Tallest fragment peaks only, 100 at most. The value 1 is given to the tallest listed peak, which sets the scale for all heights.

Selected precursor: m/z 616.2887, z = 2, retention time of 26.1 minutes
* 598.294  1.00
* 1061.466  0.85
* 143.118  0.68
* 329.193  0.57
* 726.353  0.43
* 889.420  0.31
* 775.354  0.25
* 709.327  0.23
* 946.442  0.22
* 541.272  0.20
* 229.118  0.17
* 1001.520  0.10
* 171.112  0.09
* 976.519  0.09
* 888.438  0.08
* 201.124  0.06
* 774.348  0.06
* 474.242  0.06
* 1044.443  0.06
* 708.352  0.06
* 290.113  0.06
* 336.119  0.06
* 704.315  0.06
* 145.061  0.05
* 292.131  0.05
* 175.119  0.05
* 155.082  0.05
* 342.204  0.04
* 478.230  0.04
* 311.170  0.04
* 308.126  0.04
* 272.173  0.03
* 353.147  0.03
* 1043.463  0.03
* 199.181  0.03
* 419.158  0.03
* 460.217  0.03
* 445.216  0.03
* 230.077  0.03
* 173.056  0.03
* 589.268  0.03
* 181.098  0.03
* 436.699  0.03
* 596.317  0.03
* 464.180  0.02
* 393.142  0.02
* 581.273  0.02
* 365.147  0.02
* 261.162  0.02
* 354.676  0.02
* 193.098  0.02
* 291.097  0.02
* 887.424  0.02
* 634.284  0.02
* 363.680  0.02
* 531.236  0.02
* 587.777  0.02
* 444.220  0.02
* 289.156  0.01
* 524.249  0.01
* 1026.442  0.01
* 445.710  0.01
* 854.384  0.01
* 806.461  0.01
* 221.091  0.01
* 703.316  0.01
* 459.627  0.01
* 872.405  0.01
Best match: GLDGYQGPDGPR
Assignment confidence: high, 99%
Modified residues: none
Molecular formula: C52H78N16O19
Monoisotopic mass: 1230.5629 Da
Error: -0.1 ppm
Explained intensity: 76%
Backbone bonds with an ion: 11 of 11
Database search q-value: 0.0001
Protein match: Collagen alpha-2(IV) chain (COL4A2, P08572)
Residues: 323-334
Protein's organism: Homo sapiens
Residues the ladder does not order: none
Peak annotations:
175.119 → y1
272.173 → y2
329.193 → y3
444.220 → y4
541.272 → y5
598.294 → y6
726.353 → y7
363.680 → y7++
889.420 → y8
445.216 → y8++
946.442 → y9
1061.466 → y10
531.236 → y10++
587.777 → y11++
171.112 → b2
634.284 → b6
524.249 → y5-NH3
581.273 → y6-NH3
709.327 → y7-NH3
354.676 → y7-H2O++
436.699 → y8-NH3++
1043.463 → y10-H2O
1044.443 → y10-NH3
143.118 → a2
145.061 → DG-CO internal
155.082 → GP internal
173.056 → DG internal
193.098 → GY-CO internal
221.091 → GY internal
292.131 → YQ internal
336.119 → DGY internal
464.180 → DGYQ internal
Likely interfering peptide: VEIIANDQGNR (2+), giving b2 229.118, b3 342.204, y4 474.242, y5 589.268, y6 703.316, y7 774.348

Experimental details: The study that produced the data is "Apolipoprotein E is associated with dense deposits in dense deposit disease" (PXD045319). Source species: Homo sapiens. Recorded for this sample: material: laser-microdissected glomeruli (FFPE kidney biopsy); clinical group: dense deposit disease. The peptides result from digestion with trypsin.